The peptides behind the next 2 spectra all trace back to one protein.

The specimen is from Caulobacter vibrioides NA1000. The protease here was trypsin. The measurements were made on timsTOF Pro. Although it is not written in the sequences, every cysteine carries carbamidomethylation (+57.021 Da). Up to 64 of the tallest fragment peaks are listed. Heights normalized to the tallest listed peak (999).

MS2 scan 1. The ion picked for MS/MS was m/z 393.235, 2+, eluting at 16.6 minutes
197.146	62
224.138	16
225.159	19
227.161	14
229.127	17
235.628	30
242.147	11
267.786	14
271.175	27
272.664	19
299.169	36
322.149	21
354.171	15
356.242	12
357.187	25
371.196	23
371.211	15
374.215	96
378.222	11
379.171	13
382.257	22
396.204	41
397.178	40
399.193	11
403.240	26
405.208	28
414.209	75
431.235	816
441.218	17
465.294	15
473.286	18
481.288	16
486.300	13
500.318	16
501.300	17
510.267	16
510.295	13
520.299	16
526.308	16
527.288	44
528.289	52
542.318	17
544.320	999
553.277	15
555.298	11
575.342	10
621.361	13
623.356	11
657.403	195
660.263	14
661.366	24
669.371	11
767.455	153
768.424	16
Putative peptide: QLLGQAR
Match confidence: 98%
Other contenders: -
Matched peaks: y3 374.215; y4 431.235; y5 544.320; y5²⁺ 272.664; y6 657.403; b2 242.147; y2-NH3 229.127; y3-NH3 357.187; y4-NH3 414.209; y5-NH3 527.288; b2-H2O 224.138; int(LGQ) 299.169

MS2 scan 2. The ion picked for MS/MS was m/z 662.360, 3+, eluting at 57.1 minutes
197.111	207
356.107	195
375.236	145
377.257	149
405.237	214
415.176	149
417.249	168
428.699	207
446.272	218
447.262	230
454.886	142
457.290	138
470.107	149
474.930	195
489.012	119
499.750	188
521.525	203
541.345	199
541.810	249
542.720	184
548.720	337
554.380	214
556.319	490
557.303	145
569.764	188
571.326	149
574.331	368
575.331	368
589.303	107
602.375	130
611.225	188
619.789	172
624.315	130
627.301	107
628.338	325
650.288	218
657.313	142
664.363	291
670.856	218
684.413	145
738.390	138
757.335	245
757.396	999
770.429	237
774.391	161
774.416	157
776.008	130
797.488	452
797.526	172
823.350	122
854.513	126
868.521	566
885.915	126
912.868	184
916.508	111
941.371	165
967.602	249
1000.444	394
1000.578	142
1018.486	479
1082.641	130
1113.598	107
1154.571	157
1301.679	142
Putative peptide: LPIGFGVLAVDEEAQALSR
Match confidence: 99%
Other contenders: -
Matched peaks: y3 375.236; y4 446.272; y5 574.331; y7 774.416; y9 1018.486; y12 1301.679; b7 684.413; b8 797.488; b9 868.521; b10 967.602; b11 1082.641; y5-H2O 556.319; y5-NH3 557.303; y6-NH3 628.338; y7-NH3 757.396; int(FGVL) 417.249; int(PIGFGV) 571.326

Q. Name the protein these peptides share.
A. 6,7-dimethyl-8-ribityllumazine synthase 2 (ribH2, Q9A8J4).

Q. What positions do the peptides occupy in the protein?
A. LPIGFGVLAVDEEAQALSR (105-123), QLLGQAR (148-154).

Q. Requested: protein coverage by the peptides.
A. 26 out of 154 residues (17%).